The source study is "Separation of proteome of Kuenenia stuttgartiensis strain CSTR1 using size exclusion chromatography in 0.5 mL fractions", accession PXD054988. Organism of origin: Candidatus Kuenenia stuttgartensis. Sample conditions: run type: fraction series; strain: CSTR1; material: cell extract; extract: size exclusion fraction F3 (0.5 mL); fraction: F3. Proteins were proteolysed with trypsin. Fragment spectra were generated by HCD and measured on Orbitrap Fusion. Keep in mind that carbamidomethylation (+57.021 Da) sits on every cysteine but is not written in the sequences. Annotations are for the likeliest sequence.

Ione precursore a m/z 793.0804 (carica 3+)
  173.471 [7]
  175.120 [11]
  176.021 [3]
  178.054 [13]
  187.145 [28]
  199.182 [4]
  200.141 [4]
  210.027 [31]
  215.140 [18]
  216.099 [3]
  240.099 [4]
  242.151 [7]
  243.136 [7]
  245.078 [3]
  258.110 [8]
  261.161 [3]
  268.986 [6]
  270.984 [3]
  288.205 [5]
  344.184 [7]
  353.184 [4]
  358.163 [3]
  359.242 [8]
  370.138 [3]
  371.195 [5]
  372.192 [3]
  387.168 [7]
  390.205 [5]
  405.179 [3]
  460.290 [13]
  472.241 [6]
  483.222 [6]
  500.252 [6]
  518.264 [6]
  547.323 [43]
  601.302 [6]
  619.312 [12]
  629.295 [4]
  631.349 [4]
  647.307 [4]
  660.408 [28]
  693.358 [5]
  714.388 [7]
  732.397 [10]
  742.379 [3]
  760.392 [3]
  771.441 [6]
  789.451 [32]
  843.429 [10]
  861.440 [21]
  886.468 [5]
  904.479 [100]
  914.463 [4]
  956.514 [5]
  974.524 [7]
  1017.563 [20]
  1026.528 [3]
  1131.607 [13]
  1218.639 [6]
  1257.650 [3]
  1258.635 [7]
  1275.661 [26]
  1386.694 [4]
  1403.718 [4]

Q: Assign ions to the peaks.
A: {"y8": 904.479, "y5": 547.323, "y7": 789.451, "y6": 660.408, "a2": 187.145, "y12": 1275.661, "b7": 861.440, "y9": 1017.563, "b2": 215.140, "y4": 460.290, "y10": 1131.607, "b5": 619.312, "y1": 175.120, "b7-H2O": 843.429, "b6": 732.397, "y3": 359.242, "internal EQ": 258.110, "internal LE": 243.136, "b8": 974.524, "b3": 344.184, "b6-H2O": 714.388, "y12-NH3": 1258.635, "internal EQF-H2O": 387.168, "internal IQ": 242.151, "internal LEQF": 518.264, "b4": 472.241, "y11": 1218.639, "y7-H2O": 771.441, "b5-H2O": 601.302, "y8-H2O": 886.468, "y13-H2O 2+": 693.358, "internal FLE": 390.205, "y2": 288.205, "internal LEQ": 371.195, "b8-H2O": 956.514, "internal EQ-H2O": 240.099, "y13-NH3": 1386.694, "internal LEQ-H2O": 353.184, "y13": 1403.718, "internal IDE": 358.163, "internal FL": 261.161, "internal EQF": 405.179, "internal GSNI": 372.192, "internal DE": 245.078, "y12-H2O": 1257.650}

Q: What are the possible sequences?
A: TLEQFLEIQGSNIDELSTAIR
Match confidence: firm, 99%